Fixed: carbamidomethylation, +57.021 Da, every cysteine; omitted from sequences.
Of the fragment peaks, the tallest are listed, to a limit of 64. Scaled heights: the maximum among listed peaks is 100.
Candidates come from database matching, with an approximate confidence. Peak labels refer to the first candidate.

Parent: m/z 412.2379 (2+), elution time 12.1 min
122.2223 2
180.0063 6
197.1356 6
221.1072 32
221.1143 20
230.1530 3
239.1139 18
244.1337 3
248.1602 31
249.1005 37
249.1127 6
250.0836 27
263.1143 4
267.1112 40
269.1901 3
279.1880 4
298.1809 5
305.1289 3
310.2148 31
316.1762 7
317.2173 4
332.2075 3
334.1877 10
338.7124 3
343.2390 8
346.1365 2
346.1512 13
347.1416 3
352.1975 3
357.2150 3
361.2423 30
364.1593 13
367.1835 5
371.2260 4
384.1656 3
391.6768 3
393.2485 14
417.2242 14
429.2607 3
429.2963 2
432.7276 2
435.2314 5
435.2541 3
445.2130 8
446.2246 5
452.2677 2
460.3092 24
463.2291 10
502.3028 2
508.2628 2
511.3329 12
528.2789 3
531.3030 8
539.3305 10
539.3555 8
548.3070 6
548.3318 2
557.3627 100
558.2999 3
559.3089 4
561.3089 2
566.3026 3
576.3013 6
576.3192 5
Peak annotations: 557.3627 [y5+], 267.1112 [b2+], 249.1005 [b2-H2O+], 248.1602 [y2+], 361.2423 [y3+], 460.3092 [y4+], 239.1139 [a2+], 364.1593 [b3+], 346.1512 [b3-H2O+], 463.2291 [b4+], 334.1877 [internal-HPV], 343.2390 [y3-H2O+], 539.3555 [y5-H2O+], 445.2130 [b4-H2O+], 576.3192 [b5+], 435.2314 [a4+], 279.1880 [y5++], 230.1530 [y2-H2O+], 338.7124 [y6-H2O++], 558.2999 [b5-H2O+]
Assignment: EHPVLTK
Certainty: tentative, 60%
Also possible: EHPVITK, doubtful, 20%
Mass alone cannot separate the I and L versions.
Observed mass: 822.461 Da

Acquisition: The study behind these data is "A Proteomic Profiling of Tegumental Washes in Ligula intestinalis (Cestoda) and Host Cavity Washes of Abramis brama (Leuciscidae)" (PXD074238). The sample: extract: PBS wash with protease inhibitors. Protease: trypsin. Acquired on timsTOF Pro.